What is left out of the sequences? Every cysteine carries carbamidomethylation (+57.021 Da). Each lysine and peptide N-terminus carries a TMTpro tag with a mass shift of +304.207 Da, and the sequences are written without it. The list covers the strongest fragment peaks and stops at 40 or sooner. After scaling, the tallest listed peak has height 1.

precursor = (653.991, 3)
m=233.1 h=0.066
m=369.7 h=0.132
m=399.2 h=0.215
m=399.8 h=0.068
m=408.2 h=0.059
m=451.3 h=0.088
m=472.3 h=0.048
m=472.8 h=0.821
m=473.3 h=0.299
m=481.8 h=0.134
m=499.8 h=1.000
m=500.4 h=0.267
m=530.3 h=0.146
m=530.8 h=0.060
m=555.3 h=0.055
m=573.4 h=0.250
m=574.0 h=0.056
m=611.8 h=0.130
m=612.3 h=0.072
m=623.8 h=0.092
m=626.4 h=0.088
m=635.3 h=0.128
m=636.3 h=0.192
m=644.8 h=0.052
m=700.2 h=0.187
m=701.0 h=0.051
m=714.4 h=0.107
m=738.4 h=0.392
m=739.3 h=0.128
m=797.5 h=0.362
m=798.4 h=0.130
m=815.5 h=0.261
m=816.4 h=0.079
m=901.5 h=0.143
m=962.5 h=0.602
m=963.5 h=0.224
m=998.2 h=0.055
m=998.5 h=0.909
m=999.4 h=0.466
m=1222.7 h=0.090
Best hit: YFVTFPYPYMN(deam)GR
How sure: high
Next best: none in contention
Mods: deamidation on N11; Share of listed intensity explained: 68%; Source protein: Leucine--tRNA ligase, cytoplasmic (LARS1, Q9P2J5); Residues: 46-58; Precursor neutral mass: 1958.951 Da; Order not fixed by the main ion series: Y1-V3, P8-R13
Fragment matches: [(738.4, "y6"), (369.7, "y6++"), (901.5, "y7"), (451.3, "y7++"), (998.5, "y8"), (499.8, "y8++"), (573.4, "y9++"), (623.8, "y10++"), (714.4, "b3"), (815.5, "b4"), (408.2, "b4++"), (962.5, "b5"), (481.8, "b5++"), (530.3, "b6++"), (1222.7, "b7"), (611.8, "b7++"), (797.5, "b4-H2O"), (739.3, "y6 13C"), (798.4, "b4-H2O 13C"), (816.4, "b4 13C"), (963.5, "b5 13C"), (999.4, "y8 13C")]

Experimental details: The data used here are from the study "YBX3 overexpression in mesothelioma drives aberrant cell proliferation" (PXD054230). Biological source: Homo sapiens. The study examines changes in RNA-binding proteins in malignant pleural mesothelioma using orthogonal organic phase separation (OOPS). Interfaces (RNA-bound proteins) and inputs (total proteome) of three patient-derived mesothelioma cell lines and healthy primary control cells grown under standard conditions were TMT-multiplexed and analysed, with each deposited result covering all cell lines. Digestion protease: trypsin. Mass spectrometer: Orbitrap Fusion Lumos. Fragmentation method: CID. MS2 resolution: low (0.5 m/z tolerance).